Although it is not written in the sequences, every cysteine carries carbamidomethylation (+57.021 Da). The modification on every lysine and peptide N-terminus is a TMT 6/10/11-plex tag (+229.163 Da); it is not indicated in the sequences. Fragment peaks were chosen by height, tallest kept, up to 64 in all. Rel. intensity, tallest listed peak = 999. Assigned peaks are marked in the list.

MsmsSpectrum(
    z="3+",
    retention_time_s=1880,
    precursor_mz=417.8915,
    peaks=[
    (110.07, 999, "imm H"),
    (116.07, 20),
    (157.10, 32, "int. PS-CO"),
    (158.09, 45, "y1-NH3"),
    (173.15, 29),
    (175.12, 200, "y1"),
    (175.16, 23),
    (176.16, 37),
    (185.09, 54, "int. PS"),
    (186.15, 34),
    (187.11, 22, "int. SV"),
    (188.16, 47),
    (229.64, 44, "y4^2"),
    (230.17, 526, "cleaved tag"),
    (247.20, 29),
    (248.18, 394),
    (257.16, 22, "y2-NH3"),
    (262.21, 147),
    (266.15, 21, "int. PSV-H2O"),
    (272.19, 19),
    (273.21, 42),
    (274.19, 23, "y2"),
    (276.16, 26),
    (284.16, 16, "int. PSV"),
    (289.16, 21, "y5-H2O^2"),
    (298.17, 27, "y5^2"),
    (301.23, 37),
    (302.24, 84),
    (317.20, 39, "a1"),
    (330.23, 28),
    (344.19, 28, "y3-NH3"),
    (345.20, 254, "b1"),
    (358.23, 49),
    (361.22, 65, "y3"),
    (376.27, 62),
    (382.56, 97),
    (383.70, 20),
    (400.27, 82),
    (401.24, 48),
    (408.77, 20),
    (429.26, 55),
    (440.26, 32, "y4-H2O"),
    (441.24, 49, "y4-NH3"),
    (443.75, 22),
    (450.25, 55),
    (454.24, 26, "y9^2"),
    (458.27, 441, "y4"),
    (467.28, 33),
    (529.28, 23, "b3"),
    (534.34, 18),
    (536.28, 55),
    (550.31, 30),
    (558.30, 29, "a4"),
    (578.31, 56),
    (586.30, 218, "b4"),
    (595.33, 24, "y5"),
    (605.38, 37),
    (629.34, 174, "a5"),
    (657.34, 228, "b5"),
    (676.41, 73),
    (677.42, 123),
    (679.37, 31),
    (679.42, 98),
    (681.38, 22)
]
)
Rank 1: DPSGAHPSVR
Assignment confidence: confident, 99%
Modifications: only the fixed ones
Formula: C50[13C]4H87N16[15N]O17
Calculated monoisotopic mass: 1250.6570 Da
Error: -3.5 ppm
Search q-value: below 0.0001
Protein: KH domain-containing, RNA-binding, signal transduction-associated protein 1 (Khdrbs1, Q60749)
Residues: 22-31
Order not shown by the fragments: P2-S3

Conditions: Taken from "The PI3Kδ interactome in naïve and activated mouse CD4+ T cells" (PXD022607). Source species: Mus musculus. Sample conditions: material: CD4+ T cell blasts; extract: streptavidin affinity purification; mixed: p110δ-AviTag vs control pull-down, unstimulated vs TCR-stimulated. Digestion was done with trypsin. Note that the data were acquired on Q Exactive Plus with HCD fragmentation.